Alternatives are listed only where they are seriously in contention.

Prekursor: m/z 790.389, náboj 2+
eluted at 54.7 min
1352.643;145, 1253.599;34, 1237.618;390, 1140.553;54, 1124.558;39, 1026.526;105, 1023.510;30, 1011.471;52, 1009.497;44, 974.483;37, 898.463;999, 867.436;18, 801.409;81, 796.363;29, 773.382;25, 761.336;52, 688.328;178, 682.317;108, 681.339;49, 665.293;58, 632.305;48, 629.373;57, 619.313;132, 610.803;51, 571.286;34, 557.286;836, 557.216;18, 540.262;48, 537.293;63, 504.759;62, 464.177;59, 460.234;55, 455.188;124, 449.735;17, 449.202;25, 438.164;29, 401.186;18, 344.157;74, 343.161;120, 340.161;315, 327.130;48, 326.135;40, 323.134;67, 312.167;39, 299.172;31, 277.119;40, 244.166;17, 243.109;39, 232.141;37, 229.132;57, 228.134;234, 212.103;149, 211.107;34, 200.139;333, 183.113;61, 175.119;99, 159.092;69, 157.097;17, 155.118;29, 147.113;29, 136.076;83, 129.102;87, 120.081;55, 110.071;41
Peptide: NIDPNQPIMPPMGR (prob. 99%)
Mods: none | Elemental formula: C67H110N20O20S2 | Calculated monoisotopic mass: 1578.7647 Da | Bond coverage: 10 of 13 | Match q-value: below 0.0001 | From protein: L-glutamine synthetase (Pden_1397, A1B1V4) | Organism: Paracoccus denitrificans | Measured neutral mass: 1578.763 Da
Peak identities: y1 (175.119), a2 (200.139), b2-NH3 (211.107), int PN (212.103), b2 (228.134), y2 (232.141), int NQ (243.109), b3-NH3 (326.135), int DPN (327.130), int PNQ (340.161), b3 (343.161), y8(2+) (449.735), int DPNQ (455.188), y4 (460.234), y5-NH3 (540.262), y5 (557.286), y11-NH3(2+) (610.803), y11(2+) (619.313), b6-NH3 (665.293), int PNQPIM (681.339), b6 (682.317), y6 (688.328), y7 (801.409), y8 (898.463), y9-NH3 (1009.497), y9 (1026.526), y11 (1237.618), y12 (1352.643)

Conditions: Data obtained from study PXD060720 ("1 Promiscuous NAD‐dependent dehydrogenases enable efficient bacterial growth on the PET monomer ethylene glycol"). organism=Paracoccus denitrificans SD1. Conditions of this sample: material: cells. Digestion of the proteins employed trypsin. Acquisition details: instrument Orbitrap Exploris 480, fragmentation HCD.